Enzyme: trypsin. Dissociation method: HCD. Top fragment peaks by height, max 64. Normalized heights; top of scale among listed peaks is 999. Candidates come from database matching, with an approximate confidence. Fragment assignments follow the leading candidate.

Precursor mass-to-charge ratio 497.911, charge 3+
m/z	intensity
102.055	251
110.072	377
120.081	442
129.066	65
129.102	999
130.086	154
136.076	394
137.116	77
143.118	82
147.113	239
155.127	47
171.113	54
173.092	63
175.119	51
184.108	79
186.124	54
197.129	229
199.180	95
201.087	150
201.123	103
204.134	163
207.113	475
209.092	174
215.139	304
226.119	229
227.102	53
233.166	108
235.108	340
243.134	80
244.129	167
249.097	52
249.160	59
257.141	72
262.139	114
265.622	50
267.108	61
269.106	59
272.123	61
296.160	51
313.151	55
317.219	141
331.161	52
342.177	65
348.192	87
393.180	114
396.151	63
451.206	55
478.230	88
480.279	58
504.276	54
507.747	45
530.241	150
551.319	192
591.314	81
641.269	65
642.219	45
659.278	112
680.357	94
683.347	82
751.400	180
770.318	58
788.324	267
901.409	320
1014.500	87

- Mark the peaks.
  {"147.113": "y1 +K", "262.139": "y2 +D", "393.180": "y3 +M", "530.241": "y4 +H", "265.622": "y4(2+)", "659.278": "y5 +E", "788.324": "y6 +E", "901.409": "y7 +L", "451.206": "y7(2+)", "1014.500": "y8 +I", "507.747": "y8(2+)", "244.129": "b2 +DK", "331.161": "b3 +S", "478.230": "b4 +F", "591.314": "b5 +I", "296.160": "b5(2+)", "129.102": "y1-H2O", "130.086": "y1-NH3", "641.269": "y5-H2O", "770.318": "y6-H2O", "226.119": "b2-H2O", "227.102": "b2-NH3", "313.151": "b3-H2O", "348.192": "internal SFI", "396.151": "internal EEH", "102.055": "imm. E", "110.072": "imm. H", "120.081": "imm. F"}

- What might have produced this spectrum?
  DKSFILEEHMDK, 99%

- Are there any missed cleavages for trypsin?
  Yes; the enzyme missed 1, after K2.

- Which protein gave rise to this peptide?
  3-hydroxyisobutyryl-CoA hydrolase, mitochondrial (HIBCH, Q6NVY1), residues 256 to 267.

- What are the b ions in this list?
  b2, b3, b4 and b5.